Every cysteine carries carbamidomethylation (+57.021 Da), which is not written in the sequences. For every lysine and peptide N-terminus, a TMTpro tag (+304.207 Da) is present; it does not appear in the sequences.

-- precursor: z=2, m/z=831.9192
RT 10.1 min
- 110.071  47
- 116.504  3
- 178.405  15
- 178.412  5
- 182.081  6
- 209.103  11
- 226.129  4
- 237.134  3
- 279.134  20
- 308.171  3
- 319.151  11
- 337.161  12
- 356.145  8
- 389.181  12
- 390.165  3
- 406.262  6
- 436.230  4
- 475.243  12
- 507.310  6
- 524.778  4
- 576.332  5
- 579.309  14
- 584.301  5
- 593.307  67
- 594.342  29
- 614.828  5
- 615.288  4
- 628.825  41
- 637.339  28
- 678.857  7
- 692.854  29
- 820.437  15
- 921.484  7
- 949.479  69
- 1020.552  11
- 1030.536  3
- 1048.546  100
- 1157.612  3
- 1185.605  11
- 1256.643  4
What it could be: {"TTSPEEVHAQPY": 0.99}
Formula: C67[13C]7H112N16[15N]2O25
Theoretical neutral mass: 1661.8222 Da
Intensity explained: 84%
Backbone bonds with an ion: 10 of 11
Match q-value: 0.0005
From protein: Ubiquitin carboxyl-terminal hydrolase 11 (USP11, P51784)
Position in protein: 731-742
Species: Homo sapiens
Precursor neutral mass: 1661.824 Da
Cleavage: one end was not made by the enzyme
Residues whose order the peaks leave open: P4-E5
Ion assignments:
| m/z | ion |
|---|---|
| 110.07 | imm. H |
| 182.08 | y1 |
| 209.10 | int HA |
| 237.13 | int VH |
| 279.13 | y2 |
| 308.17 | int VHA |
| 337.16 | int HAQ |
| 356.15 | int PEE |
| 389.18 | y3-H2O |
| 390.17 | y3-NH3 |
| 406.26 | b1 |
| 436.23 | int VHAQ |
| 507.31 | b2 |
| 576.33 | b3-H2O |
| 584.30 | b8-H2O++ |
| 593.31 | b8++ |
| 594.34 | b3 |
| 615.29 | y5 |
| 628.83 | b9++ |
| 692.85 | b10++ |
| 820.44 | b5 |
| 921.48 | a6 |
| 949.48 | b6 |
| 1020.55 | a7 |
| 1030.54 | b7-H2O |
| 1048.55 | b7 |
| 1157.61 | a8 |
| 1185.61 | b8 |
| 1256.64 | b9 |

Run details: Species sampled: Homo sapiens. Protein cleavage by trypsin. Instrument = Orbitrap Fusion Lumos; fragmentation = HCD.